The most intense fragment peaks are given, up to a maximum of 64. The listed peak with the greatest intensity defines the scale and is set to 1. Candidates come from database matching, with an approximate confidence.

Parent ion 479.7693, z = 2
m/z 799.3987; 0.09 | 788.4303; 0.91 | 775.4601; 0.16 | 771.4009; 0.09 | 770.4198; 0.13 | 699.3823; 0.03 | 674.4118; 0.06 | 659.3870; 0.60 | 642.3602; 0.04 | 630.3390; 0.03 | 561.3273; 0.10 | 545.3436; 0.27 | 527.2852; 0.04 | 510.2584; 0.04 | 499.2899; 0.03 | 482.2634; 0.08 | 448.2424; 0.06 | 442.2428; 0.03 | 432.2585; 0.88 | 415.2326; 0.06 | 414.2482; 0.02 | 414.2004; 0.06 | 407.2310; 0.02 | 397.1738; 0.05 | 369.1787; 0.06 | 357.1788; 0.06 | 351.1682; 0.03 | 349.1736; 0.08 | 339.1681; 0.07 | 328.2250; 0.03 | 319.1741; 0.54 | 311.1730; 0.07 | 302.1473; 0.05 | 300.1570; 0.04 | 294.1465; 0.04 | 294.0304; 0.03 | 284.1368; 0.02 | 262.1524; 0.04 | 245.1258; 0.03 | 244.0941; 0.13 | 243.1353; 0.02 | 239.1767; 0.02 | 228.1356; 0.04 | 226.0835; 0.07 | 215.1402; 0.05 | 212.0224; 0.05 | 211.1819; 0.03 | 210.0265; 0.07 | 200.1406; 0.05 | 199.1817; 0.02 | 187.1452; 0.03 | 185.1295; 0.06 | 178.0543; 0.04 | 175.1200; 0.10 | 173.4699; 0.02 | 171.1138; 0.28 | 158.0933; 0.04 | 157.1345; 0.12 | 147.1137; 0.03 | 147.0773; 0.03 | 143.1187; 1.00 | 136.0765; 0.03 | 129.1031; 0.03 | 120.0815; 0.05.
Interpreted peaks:
| m/z | ion |
|---|---|
| 175.1200 | y1 |
| 262.1524 | y2 |
| 319.1741 | y3 |
| 432.2585 | y4 |
| 545.3436 | y5 |
| 659.3870 | y6 |
| 788.4303 | y7 |
| 171.1138 | b2 |
| 300.1570 | b3 |
| 414.2004 | b4 |
| 527.2852 | b5 |
| 158.0933 | y1-NH3 |
| 245.1258 | y2-NH3 |
| 302.1473 | y3-NH3 |
| 414.2482 | y4-H2O |
| 415.2326 | y4-NH3 |
| 642.3602 | y6-NH3 |
| 770.4198 | y7-H2O |
| 771.4009 | y7-NH3 |
| 397.1738 | b4-NH3 |
| 510.2584 | b5-NH3 |
| 143.1187 | a2 |
| 499.2899 | a5 |
| 200.1406 | NI-CO internal |
| 215.1402 | IE-CO internal |
| 226.0835 | EN-H2O internal |
| 228.1356 | NI internal |
| 243.1353 | IE internal |
| 244.0941 | EN internal |
| 339.1681 | IEN-H2O internal |
| 357.1788 | IEN internal |
Assignment: GIENILGSR (confidence 0.99)
PTMs: none
Chemical formula: C40H71N13O14
Matched intensity: 78%
Bonds covered: 7 of 8
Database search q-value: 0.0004
Protein match: DEAD-box ATP-dependent RNA helicase RhpA (dbpA, Q1Q4T6)
Protein positions: 354-362
Species: Kuenenia stuttgartiensis
Order taken from the database: G1-I2

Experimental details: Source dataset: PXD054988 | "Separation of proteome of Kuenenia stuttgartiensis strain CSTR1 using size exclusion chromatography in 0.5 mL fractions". The sample analysed here came from Candidatus Kuenenia stuttgartensis. Recorded for this sample: run type: fraction series; strain: CSTR1; material: cell extract; extract: size exclusion fraction F4 (0.5 mL); fraction: F4. Protein digestion was performed with trypsin. Mass spectrometer: Orbitrap Fusion. Fragmentation method: HCD.